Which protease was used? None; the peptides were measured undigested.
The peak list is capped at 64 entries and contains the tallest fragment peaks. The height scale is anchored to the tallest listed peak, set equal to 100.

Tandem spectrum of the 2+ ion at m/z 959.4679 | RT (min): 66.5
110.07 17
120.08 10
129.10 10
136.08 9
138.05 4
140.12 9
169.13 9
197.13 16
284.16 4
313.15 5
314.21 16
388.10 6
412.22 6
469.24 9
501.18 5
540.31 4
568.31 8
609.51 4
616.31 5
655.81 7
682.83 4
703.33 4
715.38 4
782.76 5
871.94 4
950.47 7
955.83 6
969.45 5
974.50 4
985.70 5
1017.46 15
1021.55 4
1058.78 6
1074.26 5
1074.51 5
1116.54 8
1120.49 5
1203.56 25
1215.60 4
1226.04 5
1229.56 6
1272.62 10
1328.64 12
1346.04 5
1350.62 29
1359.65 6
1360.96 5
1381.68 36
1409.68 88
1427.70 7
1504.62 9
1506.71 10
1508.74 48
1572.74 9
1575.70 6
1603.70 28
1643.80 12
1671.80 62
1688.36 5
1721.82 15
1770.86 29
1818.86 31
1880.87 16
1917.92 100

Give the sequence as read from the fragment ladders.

The precursor is at m/z 959.4679, its charge is 2+, and its neutral mass is 1916.921 Da.

Starting from water plus a proton (19.018), the y series reads from the C-terminus:
y 703.33: +684.31 = an unassigned stretch
y 1017.46: +314.13 = possibly Q + W
y 1116.54: +99.08 = V
y 1203.56: +87.02 = S
y 1350.62: +147.06 = F
y 1506.71: +156.09 = possibly R, or G + V
y 1721.82: +215.11 = possibly K + S, or N + T, or Q + S
y 1818.86: +97.04 = P
Remainder from the last y ion to MH+: 99.07 = V

In the b series, reading runs from the N-terminus and begins at a proton (1.007):
b2 197.13: +196.12 = possibly P + V
b3 284.16: +87.03 = S
b4 412.22: +128.06 = Q
b5 469.24: +57.02 = G
b6 568.31: +99.07 = V
b7 715.38: +147.07 = F
b 1215.60: +500.22 = an unassigned stretch
b 1272.62: +57.02 = G
b 1409.68: +137.06 = H
b 1508.74: +99.06 = V
b 1671.80: +163.06 = Y
b 1770.86: +99.06 = V
(MH+ - H2O) less the final b ion: 129.06 = E

These steps get as far as VPSQGVFSV{314.13}GHVYVE, leaving the gaps open.

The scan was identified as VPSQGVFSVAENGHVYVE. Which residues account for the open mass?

314.13 = AEN (calculated 314.123)
Peptide mass: 1916.927 Da (calculated).

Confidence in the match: confident
Matched peaks:
ion	m/z
Imm-H	110.07
Imm-F	120.08
Imm-Y	136.08
a2	169.13
b2	197.13
b3	284.16
int. PSQ	313.15
b4	412.22
b5	469.24
a6	540.31
b6	568.31
int. PSQGVF	616.31
y6	703.33
b7	715.38
prec-H2O(2+)	950.47
y9	1017.46
y10	1116.54
y11	1203.56
b12	1215.60
b13	1272.62
y12	1350.62
a14	1381.68
b14	1409.68
y14	1506.71
b15	1508.74
b16	1671.80
y16	1721.82
b17	1770.86
y17	1818.86
prec	1917.92